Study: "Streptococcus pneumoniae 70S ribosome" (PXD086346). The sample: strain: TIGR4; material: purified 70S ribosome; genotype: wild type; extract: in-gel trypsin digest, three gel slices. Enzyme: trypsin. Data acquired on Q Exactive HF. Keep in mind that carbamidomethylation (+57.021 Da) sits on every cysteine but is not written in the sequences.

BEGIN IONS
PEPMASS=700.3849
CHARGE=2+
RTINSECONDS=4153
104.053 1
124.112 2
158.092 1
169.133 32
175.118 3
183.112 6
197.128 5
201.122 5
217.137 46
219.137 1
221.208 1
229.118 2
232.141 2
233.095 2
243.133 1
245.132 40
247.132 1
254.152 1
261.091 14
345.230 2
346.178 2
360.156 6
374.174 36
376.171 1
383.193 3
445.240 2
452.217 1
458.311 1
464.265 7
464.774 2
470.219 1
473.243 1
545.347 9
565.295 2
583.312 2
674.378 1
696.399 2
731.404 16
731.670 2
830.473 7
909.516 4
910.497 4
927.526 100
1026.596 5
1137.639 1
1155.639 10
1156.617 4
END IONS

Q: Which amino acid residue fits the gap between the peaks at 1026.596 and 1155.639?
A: Measured gap 129.043 versus residue mass 129.043: a match to glutamate (E).

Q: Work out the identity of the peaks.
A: immonium M = 104.053, y1-NH3 = 158.092, int VP-CO = 169.133, y1 = 175.118, int SL-H2O = 183.112, int VP = 197.128, int SL = 201.122, a2 = 217.137, int EV = 229.118, y2 = 232.141, int ME-CO = 233.095, b2 = 245.132, int PVG = 254.152, int ME = 261.091, y3 = 345.230, a3 = 346.178, b3 = 374.174, int PVGE = 383.193, y4 = 458.311, y9^2+ = 464.265, b4 = 473.243, y5 = 545.347, int PVGESL = 583.312, y6 = 674.378, y7 = 731.404, y8 = 830.473, y9-H2O = 909.516, y9-NH3 = 910.497, y9 = 927.526, y10 = 1026.596, y11-H2O = 1137.639, y11 = 1155.639

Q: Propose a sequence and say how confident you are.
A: IMEVPVGESLIGR
Confidence: very strong, 99%

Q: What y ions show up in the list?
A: y1, y2, y3, y4, y5, y6, y7, y8, y9, y10 and y11.

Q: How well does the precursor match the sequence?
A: Computed m/z 700.3843, giving +0.8 ppm error.

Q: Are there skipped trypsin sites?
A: None were missed.

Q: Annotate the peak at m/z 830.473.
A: You are looking at y8 at m/z 830.473, which corresponds to the last 8 residues (VGESLIGR), charge 1+.